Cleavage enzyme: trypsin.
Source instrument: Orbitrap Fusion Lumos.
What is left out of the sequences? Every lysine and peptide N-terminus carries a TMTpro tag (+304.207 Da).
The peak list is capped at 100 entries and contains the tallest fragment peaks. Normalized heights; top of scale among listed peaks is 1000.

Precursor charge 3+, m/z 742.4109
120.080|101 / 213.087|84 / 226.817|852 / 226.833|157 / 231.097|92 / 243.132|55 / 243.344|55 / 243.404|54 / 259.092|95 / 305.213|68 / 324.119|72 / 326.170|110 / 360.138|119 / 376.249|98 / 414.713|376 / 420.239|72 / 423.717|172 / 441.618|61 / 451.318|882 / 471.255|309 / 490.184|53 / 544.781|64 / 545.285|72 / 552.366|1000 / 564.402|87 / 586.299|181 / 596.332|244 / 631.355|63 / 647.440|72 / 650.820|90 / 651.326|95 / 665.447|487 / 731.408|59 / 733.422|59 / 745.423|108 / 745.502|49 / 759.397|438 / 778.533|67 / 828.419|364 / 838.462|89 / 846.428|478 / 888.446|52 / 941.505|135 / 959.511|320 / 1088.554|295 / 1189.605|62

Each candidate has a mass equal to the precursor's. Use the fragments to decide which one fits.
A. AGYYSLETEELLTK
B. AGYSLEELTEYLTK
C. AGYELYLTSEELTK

A fits best. Matched b and y fragment ions: 11 for A, 5 for B and 6 for C.

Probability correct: 99%
Peak assignments:
213.087  internal ET-H2O
231.097  internal ET
243.132  internal LE
259.092  internal EE
305.213  whole tag
360.138  internal ETE
376.249  b1
451.318  y1
552.366  y2
596.332  b3
647.440  y3-H2O
665.447  y3
759.397  b4
778.533  y4
828.419  b5-H2O
846.428  b5
941.505  b6-H2O
959.511  b6
1088.554  b7
1189.605  b8